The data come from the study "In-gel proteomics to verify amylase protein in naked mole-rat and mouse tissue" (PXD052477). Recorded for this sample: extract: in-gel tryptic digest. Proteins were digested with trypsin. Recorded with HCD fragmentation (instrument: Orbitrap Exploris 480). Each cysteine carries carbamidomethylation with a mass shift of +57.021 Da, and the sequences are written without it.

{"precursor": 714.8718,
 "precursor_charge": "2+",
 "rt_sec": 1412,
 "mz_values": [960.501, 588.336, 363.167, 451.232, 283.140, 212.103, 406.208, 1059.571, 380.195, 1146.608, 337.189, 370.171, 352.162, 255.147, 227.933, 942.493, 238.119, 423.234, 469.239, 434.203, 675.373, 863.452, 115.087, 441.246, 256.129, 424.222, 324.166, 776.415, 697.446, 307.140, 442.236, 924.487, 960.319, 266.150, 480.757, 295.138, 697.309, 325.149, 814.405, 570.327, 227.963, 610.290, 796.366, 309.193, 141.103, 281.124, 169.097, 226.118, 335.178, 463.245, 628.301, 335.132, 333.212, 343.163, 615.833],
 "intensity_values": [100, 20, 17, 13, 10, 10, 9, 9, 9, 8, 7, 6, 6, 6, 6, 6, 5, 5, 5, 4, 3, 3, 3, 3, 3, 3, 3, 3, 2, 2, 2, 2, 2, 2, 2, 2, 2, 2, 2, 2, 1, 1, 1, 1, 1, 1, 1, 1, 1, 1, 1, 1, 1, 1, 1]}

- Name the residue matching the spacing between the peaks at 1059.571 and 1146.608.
  The interval measures 87.037 and matches serine (S), residue mass 87.032.

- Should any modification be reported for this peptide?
  No modification to report.

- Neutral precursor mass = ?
  Take the m/z, subtract 1.00728, multiply what remains by 2, and you get 1427.729 Da.

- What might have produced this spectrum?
  GGPASVPSTSPGTSVK (0.99)

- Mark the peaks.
  * 960.501 = y10
* 588.336 = y6
* 451.232 = b6-H2O
* 283.140 = b4
* 212.103 = b3
* 1059.571 = y11
* 380.195 = y8-NH3²⁺
* 1146.608 = y12
* 370.171 = b5
* 352.162 = b5-H2O
* 255.147 = a4
* 942.493 = y10-H2O
* 238.119 = PAS-H2O internal
* 469.239 = b6
* 675.373 = y7
* 863.452 = y9
* 441.246 = a6
* 256.129 = PAS internal
* 776.415 = y8
* 480.757 = y10²⁺
* 570.327 = y6-H2O
* 141.103 = PA-CO internal
* 169.097 = PA internal
* 226.118 = GPA internal
* 333.212 = y3
* 343.163 = TSPG internal

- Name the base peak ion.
  The m/z 960.501 peak is y10, meaning the last 10 residues (PSTSPGTSVK), charge 1+.

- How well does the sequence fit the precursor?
  We calculate m/z 714.8701, so the error is +2.4 ppm.